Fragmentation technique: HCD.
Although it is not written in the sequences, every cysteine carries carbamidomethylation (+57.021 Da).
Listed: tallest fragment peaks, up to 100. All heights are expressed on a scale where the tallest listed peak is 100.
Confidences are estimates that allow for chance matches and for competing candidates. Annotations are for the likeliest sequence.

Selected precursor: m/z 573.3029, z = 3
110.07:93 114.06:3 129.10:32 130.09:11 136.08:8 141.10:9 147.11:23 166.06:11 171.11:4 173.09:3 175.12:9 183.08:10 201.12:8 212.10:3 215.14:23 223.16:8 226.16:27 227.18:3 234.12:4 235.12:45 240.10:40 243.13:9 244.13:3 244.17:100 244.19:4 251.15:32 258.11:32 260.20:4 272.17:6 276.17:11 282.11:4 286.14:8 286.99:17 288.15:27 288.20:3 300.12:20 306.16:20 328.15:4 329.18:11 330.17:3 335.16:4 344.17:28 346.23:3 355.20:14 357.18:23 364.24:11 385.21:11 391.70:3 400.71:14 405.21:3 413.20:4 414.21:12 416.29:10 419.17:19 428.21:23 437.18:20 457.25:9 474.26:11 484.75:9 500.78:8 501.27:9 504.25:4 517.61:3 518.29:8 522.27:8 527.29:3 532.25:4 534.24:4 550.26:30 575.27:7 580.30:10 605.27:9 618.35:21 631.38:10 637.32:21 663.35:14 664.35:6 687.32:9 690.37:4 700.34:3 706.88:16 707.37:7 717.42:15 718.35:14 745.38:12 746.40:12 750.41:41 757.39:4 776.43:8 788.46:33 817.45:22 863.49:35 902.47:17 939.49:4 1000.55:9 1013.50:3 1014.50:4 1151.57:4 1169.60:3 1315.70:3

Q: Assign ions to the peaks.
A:
147.11	y1 +K
244.17	y2 +P
474.26	y4 +TE
637.32	y5 +Y
750.41	y6 +L
863.49	y7 +L
1000.55	y8 +H
500.78	y8²⁺
1315.70	y11 +SDI
706.88	y12²⁺ +P
306.16	b3 +APH
605.27	b6 +PSD
428.21	b8²⁺ +IH
484.75	b9²⁺ +L
129.10	y1-H2O
130.09	y1-NH3
226.16	y2-H2O
355.20	y3-H2O
288.15	b3-H2O
664.35	b12-H2O²⁺
141.10	a2
282.11	internal-PSD-H2O
300.12	internal-PSD
328.15	internal-TEP
364.24	internal-IHL
413.20	internal-PSDI
437.18	internal-HPSD
534.24	internal-PHPSD
550.26	internal-PSDIH
663.35	internal-PSDIHL
110.07	immonium H
136.08	immonium Y

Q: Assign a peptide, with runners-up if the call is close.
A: APHPSDIHLLYTEPK
Confidence: firm

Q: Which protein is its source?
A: Aspartate--tRNA ligase, mitochondrial (DARS2, Q6PI48), residues 506 to 520.

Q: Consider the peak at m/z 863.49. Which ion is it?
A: The signal at m/z 863.49 is annotated y7: the last 7 residues (LLYTEPK), charge 1+.

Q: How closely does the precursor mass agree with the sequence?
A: That is an error of +1.9 ppm, since the calculated m/z is 573.3018.

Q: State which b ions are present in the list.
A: b3, b6, b8 and b9.